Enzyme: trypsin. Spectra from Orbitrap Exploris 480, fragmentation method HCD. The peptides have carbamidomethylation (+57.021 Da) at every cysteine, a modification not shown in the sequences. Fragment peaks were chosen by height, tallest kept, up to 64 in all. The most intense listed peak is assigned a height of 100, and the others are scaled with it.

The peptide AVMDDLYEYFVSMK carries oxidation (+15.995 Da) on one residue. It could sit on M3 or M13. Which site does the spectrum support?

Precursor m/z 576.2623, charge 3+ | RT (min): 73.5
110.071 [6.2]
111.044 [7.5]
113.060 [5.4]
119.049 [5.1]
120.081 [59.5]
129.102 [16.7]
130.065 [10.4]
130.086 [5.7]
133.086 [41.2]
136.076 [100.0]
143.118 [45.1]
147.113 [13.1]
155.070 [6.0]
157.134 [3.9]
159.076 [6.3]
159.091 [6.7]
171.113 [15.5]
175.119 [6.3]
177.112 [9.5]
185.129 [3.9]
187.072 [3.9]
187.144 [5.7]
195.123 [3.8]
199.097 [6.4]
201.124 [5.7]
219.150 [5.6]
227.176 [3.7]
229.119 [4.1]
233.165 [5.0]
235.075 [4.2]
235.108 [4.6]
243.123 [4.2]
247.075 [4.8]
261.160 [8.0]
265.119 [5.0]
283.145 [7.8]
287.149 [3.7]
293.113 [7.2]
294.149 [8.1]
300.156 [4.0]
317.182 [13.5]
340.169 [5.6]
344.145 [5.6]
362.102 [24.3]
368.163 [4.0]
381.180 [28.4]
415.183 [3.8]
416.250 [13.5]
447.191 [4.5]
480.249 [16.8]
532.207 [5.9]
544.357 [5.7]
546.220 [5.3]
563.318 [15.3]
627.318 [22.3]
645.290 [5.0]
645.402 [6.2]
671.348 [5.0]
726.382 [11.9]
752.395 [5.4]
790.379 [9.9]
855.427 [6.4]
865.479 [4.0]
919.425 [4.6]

The evidence from y3 at 381.180, y4 at 480.249 and y5 at 627.318 fits M13 and not M3. Site = M13; peptide = AVMDDLYEYFVSM[+15.9949]K.

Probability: 99%
Marked peaks: 120.081 -> imm F; 129.102 -> y1-H2O; 130.086 -> y1-NH3; 136.076 -> imm Y; 143.118 -> a2; 147.113 -> y1; 171.113 -> b2; 201.124 -> int(DL-CO); 229.119 -> int(DL); 235.075 -> int(SM[+15.9949]); 247.075 -> int(MD); 265.119 -> int(YE-CO); 293.113 -> int(YE); 294.149 -> y2; 317.182 -> y3-CH4SO; 344.145 -> int(DDL); 362.102 -> int(MDD); 381.180 -> y3; 416.250 -> y4-CH4SO; 480.249 -> y4; 532.207 -> b5; 563.318 -> y5-CH4SO; 627.318 -> y5; 645.290 -> b6; 726.382 -> y6-CH4SO; 790.379 -> y6; 855.427 -> y7-CH4SO; 919.425 -> y7